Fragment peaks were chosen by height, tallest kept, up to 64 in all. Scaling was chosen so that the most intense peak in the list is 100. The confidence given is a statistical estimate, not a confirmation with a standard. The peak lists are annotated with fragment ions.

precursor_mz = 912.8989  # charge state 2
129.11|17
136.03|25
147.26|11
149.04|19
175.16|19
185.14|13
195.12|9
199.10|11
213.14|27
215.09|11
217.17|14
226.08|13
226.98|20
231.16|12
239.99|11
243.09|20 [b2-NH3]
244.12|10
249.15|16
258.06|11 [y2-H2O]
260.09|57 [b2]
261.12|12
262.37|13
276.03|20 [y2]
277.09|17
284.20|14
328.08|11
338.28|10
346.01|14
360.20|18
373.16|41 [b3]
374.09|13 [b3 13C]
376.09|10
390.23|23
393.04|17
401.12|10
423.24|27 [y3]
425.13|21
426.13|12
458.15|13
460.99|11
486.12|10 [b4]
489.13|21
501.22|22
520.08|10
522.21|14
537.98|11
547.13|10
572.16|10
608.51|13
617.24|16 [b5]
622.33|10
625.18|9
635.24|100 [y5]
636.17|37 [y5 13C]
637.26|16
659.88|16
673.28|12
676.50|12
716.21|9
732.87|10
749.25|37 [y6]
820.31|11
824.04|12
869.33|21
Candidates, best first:
1. MQLIMLCY[+79.9663]NPDFEK 0.99
Modified residues: phosphorylation on Y8 | Theoretical neutral mass: 1823.7698 Da | Precursor error: +7.4 ppm | Bonds covered: 8 of 13 | Source protein: Glutathione S-transferase Mu 1 (Gstm1, P10649) | Protein's organism: Mus musculus | Measured neutral mass: 1823.783 Da | Order not shown by the fragments: M1-Q2, L6-Y8, P10-D11, E13-K14

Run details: The biological source of the sample is Mus musculus. The sample: material: spinal cord lysate; extract: SDS-PAGE gel slice, in-gel trypsin digest. The peptides were measured on Orbitrap Fusion Lumos. Low-resolution MS/MS; allow 0.5 m/z on fragment masses.